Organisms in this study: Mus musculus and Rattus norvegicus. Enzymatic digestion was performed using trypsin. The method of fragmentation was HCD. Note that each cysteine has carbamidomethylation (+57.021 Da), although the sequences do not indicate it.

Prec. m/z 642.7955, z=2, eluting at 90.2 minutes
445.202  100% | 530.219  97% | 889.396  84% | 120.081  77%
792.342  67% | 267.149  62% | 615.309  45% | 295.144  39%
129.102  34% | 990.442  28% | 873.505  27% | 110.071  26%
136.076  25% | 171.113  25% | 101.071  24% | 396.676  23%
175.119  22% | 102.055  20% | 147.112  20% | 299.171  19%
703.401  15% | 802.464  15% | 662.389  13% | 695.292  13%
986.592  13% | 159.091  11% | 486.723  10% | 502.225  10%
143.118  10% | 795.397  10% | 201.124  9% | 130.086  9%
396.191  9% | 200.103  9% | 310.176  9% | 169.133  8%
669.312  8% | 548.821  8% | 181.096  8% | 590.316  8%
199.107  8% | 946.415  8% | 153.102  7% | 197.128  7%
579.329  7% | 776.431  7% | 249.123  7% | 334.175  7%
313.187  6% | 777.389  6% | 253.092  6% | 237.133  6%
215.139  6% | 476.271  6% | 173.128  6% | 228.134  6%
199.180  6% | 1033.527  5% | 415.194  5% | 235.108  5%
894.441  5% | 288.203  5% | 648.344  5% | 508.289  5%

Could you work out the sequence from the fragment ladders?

The precursor is at m/z 642.7955, its charge is 2+, and its neutral mass is 1283.576 Da.

Take water plus a proton (19.018) as the start and read the y series from the C-terminus:
y1 175.119: +156.101 = R
y 695.292: +520.173 = an unresolved gap
y 792.342: +97.050 = P
y 889.396: +97.054 = P
y 990.442: +101.046 = T
Going from the last y ion to the whole peptide (MH+): 294.14 = tentatively F + F

b ladder (N-terminus first), start = proton (1.007):
b2 295.144: +294.137 = tentatively F + F
b3 396.191: +101.047 = T

Sequence with mass gaps: [gap 294.137]TPP[gap 520.173]R.

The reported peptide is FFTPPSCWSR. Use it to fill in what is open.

Gap 294.137 -> FF (294.137)
Gap 520.173 -> SC[Carbamidomethyl]WS (520.174)
Peptide mass: 1283.576 Da (calculated).

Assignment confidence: high, 99%
Fragment annotation: y7^2+ 445.202, y7 889.396, immonium F 120.081, y6 792.342, a2 267.149, b2 295.144, y8 990.442, y6^2+ 396.676, y1 175.119, y5 695.292, immonium W 159.091, y8-18^2+ 486.723, b3 396.191, internal-TP-18 181.096, internal-TP 199.107, internal-FT 249.123
Likely co-fragmented peptide: VAQLAVINSLEK/2 at m/z 642.88, with y1 147.112, b2 171.113, b3 299.171, y4 476.271, y5 590.316, y6 703.401, y7 802.464, y8 873.505, y9 986.592